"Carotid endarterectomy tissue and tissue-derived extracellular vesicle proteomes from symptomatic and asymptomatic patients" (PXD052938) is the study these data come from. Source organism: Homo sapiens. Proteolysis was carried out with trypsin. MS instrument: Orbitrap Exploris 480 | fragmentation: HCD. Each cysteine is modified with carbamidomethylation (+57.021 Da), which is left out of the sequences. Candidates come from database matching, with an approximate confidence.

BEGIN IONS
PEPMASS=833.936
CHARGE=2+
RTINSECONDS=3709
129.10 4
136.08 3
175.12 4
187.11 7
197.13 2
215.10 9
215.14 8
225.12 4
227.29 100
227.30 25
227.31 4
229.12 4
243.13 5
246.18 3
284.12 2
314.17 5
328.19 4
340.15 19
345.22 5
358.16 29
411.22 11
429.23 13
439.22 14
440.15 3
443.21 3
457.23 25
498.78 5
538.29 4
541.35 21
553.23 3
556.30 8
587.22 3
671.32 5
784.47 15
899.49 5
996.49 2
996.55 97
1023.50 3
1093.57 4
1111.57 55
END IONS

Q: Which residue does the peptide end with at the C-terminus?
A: That is arginine (R).

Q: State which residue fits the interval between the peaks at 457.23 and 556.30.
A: A gap of 99.07 fits valine (V), residue mass 99.07.

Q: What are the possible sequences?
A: ELDVVDPDGSVPVGLR
Confidence in the match: high, 99%
Next best: none close

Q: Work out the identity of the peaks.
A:
- 996.55: y10
- 1111.57: y11
- 358.16: b3
- 457.23: b4
- 541.35: y5
- 340.15: b3-18
- 784.47: y8
- 439.22: b4-18
- 429.23: a4
- 411.22: internal VVDP
- 215.10: internal DV
- 215.14: a2
- 556.30: b5
- 187.11: internal SV
- 498.78: y10(2+)
- 671.32: b6
- 345.22: y3
- 899.49: y9
- 243.13: b2
- 314.17: internal DVV
- 538.29: b5-18
- 225.12: b2-18
- 229.12: internal LD
- 328.19: internal LDV
- 175.12: y1
- 1093.57: y11-18
- 197.13: internal VP

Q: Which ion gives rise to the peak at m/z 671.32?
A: The peak at m/z 671.32 comes from b6, that is, the first 6 residues (ELDVVD), charge 1+.